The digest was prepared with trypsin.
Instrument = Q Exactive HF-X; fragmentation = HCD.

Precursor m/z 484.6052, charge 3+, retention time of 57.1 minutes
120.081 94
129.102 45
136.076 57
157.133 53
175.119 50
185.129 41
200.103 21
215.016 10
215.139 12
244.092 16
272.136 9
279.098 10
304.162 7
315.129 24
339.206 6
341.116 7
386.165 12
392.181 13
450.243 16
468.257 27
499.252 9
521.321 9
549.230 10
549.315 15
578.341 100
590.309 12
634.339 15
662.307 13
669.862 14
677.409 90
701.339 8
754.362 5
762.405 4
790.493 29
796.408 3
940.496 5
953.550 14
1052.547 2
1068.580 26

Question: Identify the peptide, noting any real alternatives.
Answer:
* IAAQDYIVGAFRK, 0.99

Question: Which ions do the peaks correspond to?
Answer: 120.081 -> F immonium | 129.102 -> y1-H2O+ | 136.076 -> Y immonium | 157.133 -> a2+ | 185.129 -> b2+ | 200.103 -> int(AQ) | 244.092 -> int(QD) | 279.098 -> int(DY) | 315.129 -> int(AQD) | 339.206 -> y6++ | 386.165 -> int(AAQD) | 392.181 -> int(DYI) | 499.252 -> b5+ | 521.321 -> y4+ | 578.341 -> y5+ | 590.309 -> y10-NH3++ | 634.339 -> y11++ | 662.307 -> b6+ | 669.862 -> y12++ | 677.409 -> y6+ | 790.493 -> y7+ | 953.550 -> y8+ | 1068.580 -> y9+

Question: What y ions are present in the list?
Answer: y4, y5, y6, y7, y8, y9, y11 and y12.